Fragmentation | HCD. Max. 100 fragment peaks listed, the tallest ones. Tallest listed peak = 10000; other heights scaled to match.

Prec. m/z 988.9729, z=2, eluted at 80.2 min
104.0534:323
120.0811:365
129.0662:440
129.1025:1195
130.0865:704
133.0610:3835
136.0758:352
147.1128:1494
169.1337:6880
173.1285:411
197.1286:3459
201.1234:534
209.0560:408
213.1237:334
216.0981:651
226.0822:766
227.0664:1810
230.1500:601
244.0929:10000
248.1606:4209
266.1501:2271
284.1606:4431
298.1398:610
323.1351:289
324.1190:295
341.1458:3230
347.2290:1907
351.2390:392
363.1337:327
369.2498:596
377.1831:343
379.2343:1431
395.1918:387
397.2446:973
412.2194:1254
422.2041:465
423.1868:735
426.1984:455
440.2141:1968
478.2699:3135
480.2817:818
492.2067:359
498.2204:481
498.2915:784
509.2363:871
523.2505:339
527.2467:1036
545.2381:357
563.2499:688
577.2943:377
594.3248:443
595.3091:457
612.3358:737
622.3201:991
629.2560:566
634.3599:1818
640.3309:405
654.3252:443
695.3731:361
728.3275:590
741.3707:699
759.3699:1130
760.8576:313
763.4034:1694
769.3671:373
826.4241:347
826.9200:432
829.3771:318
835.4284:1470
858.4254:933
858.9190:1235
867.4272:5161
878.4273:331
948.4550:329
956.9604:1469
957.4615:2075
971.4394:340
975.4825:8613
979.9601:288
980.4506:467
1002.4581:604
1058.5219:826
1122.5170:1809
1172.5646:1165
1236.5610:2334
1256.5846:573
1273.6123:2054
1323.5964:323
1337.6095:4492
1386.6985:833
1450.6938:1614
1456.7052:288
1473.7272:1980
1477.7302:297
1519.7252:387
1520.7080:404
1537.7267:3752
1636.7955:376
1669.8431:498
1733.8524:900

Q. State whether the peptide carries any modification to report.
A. Yes, specifically oxidation on M9.

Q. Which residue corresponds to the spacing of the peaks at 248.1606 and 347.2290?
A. Gap 99.0684: valine (V), residue mass 99.0684.

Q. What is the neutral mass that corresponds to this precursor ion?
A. 1975.931 Da [(m/z − 1.00728) × 2].

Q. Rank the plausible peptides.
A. DQPVSLTNM(ox)PDEGVMVTK, 99%

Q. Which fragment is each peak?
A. 104.0534 = immonium M | 129.1025 = y1-18 | 130.0865 = y1-17 | 147.1128 = y1 | 169.1337 = internal PV-28 | 173.1285 = internal SL-28 | 197.1286 = internal PV | 201.1234 = internal SL | 216.0981 = a2 | 226.0822 = b2-18 | 227.0664 = b2-17 | 230.1500 = y2-18 | 244.0929 = b2 | 248.1606 = y2 | 266.1501 = internal PVS-18 | 284.1606 = internal PVS | 323.1351 = b3-18 | 324.1190 = b3-17 | 341.1458 = b3 | 347.2290 = y3 | 363.1337 = internal TNM(ox) | 397.2446 = internal PVSL | 412.2194 = a4 | 422.2041 = b4-18 | 423.1868 = b4-17 | 440.2141 = b4 | 478.2699 = y4 | 498.2204 = internal PDEGV | 498.2915 = internal PVSLT | 509.2363 = b5-18 | 527.2467 = b5 | 612.3358 = a6 | 622.3201 = b6-18 | 629.2560 = internal PDEGVM | 634.3599 = y6 | 640.3309 = b6 | 760.8576 = y14-17^2+ | 763.4034 = y7 | 769.3671 = y14^2+ | 835.4284 = y16-64^2+ | 858.4254 = y16-18^2+ | 858.9190 = y16-17^2+ | 867.4272 = y16^2+ | 878.4273 = y8 | 975.4825 = y9 | 979.9601 = precursor-18^2+ | 980.4506 = precursor-17^2+ | 1002.4581 = b9 | 1058.5219 = y10-64 | 1122.5170 = y10 | 1172.5646 = y11-64 | 1236.5610 = y11 | 1273.6123 = y12-64 | 1337.6095 = y12 | 1386.6985 = y13-64 | 1450.6938 = y13 | 1473.7272 = y14-64 | 1519.7252 = y14-18 | 1520.7080 = y14-17 | 1537.7267 = y14 | 1636.7955 = y15 | 1669.8431 = y16-64 | 1733.8524 = y16

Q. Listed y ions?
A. y1, y2, y3, y4, y6, y7, y8, y9, y10, y11, y12, y13, y14, y15 and y16.

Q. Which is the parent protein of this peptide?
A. Interleukin-1 receptor antagonist protein (IL1RN, P18510), residues 153 to 170.